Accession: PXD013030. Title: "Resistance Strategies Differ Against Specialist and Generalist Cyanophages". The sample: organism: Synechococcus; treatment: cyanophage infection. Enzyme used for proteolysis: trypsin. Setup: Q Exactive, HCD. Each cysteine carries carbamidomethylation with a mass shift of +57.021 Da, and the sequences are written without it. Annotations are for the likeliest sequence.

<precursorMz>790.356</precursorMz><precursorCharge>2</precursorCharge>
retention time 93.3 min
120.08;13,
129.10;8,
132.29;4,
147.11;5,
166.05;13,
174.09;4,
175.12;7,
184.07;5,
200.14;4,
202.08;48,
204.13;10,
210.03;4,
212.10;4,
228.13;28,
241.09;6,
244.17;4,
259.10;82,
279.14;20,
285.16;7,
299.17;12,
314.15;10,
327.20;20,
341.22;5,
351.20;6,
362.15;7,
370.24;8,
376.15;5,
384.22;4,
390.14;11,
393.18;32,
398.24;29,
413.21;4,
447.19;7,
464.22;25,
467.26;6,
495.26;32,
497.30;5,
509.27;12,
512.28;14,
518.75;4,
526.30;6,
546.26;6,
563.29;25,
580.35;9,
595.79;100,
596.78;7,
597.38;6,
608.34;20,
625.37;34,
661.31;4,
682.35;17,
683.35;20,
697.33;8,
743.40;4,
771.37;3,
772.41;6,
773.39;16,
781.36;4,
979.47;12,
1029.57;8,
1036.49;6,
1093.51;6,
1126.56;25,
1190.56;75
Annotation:
147.11	y(1)
204.13	y(2)
351.20	y(3)
697.33	y(6)
979.47	y(9)
1036.49	y(10)
518.75	y(10)²⁺
1093.51	y(11)
1190.56	y(12)
595.79	y(12)²⁺
661.31	y(13)²⁺
202.08	b(2)
259.10	b(3)
390.14	b(4)
129.10	y(1)-H2O
1126.56	y(12)-CH4SO
184.07	b(2)-H2O
241.09	b(3)-H2O
174.09	a(2)
362.15	a(4)
781.36	precursor-H2O²⁺
212.10	internal PGG
120.08	immonium F
Peptide call: NSGMPGGPGQAM(+15.99)QFGK (firm, 99%)
PTMs: oxidation on M12
Formula: C65H102N20O22S2
Cleavages seen: 10 of 15
Neutral mass: 1578.697 Da
Order taken from the database: N1-S2, P8-Q10, A11-Q13